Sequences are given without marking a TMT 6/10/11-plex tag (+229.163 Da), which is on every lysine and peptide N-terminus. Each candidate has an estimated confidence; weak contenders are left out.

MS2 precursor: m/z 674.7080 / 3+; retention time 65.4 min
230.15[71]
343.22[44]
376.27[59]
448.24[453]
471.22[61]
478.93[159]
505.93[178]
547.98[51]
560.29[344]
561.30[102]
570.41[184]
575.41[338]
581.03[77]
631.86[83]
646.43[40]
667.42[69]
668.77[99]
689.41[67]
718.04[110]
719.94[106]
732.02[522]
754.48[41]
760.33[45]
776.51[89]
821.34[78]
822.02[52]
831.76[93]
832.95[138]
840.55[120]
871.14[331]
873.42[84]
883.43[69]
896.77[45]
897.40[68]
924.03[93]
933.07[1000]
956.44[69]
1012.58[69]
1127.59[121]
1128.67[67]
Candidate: LQLGIEEDLAEPSK with a sodium ion in place of a proton (+21.982 Da); the site is not settled
ID confidence: strong, 90%
Source protein: Ubiquitin carboxyl-terminal hydrolase 48 (USP48, Q86UV5); Precursor neutral mass: 2021.102 Da
Fragment matches: y_1 = 376.27 | y_3 = 560.29 | y_4 = 689.41 | y_5 = 760.33 | y_6 = 873.42 | y_7^2 = 505.93 | y_8^2 = 570.41 | y_11^2 = 719.94 | y_12^2 = 776.51 | y_13^2 = 840.55 | b_1 = 343.22 | b_2 = 471.22 | b_5 = 754.48 | b_6 = 883.43 | b_7 = 1012.58 | b_8^2 = 575.41 | b_9^2 = 631.86 | b_10^2 = 667.42 | b_11^2 = 732.02 | y_13-18^2 or y_13-17^2 = 831.76 | precursor-18^3 = 668.77 | y_3 iso1 = 561.30

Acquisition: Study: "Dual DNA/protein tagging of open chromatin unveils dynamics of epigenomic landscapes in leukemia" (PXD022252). Taxon: Homo sapiens. Conditions of this sample: material: nuclear lysate; extract: streptavidin enrichment of biotin-tagged chromatin proteins. Proteolysis: trypsin. Tandem mass spectra were obtained on LTQ Orbitrap by means of CID fragmentation. Fragment tolerance: 0.5 m/z.